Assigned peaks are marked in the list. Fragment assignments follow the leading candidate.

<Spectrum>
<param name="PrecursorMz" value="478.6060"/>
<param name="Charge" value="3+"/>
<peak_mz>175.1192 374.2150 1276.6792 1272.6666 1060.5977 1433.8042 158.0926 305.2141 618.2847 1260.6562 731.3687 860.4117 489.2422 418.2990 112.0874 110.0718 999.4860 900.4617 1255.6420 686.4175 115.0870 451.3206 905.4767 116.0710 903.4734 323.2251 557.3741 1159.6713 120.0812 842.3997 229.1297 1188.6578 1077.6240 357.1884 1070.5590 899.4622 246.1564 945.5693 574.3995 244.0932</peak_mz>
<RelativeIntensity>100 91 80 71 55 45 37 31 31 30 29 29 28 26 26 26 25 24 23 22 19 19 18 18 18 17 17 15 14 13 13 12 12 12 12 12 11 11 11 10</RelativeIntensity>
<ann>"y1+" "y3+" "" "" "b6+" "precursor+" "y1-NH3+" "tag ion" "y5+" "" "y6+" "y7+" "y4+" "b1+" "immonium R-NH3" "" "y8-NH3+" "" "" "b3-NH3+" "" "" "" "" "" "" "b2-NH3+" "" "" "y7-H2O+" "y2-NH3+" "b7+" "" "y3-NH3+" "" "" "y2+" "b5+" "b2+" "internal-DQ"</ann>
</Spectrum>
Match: [+304.2071]-LRELEDQAR
Confidence in the match: 0.99
Other possibilities: none in contention
Calculated mass: 1432.7959 Da
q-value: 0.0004
Taxon: Homo sapiens
Precursor neutral mass: 1432.796 Da

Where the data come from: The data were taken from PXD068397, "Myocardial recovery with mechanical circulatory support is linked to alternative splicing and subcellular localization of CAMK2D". Taxonomy: Homo sapiens. Heart tissue reduced/alkylated (TCEP, chloroacetamide), SP3 Lys-C/trypsin digestion, TiO2 then Fe-NTA phosphopeptide enrichment, TMTpro labelling, high-pH reversed-phase fractionation into 12 fractions, nanoLC C18 on Q Exactive HF-X, DDA top15 HCD. Proteins were digested with trypsin. Measurements were performed with Q Exactive HF-X as the instrument. The software merged each recognised isotope cluster into one peak at charge 1.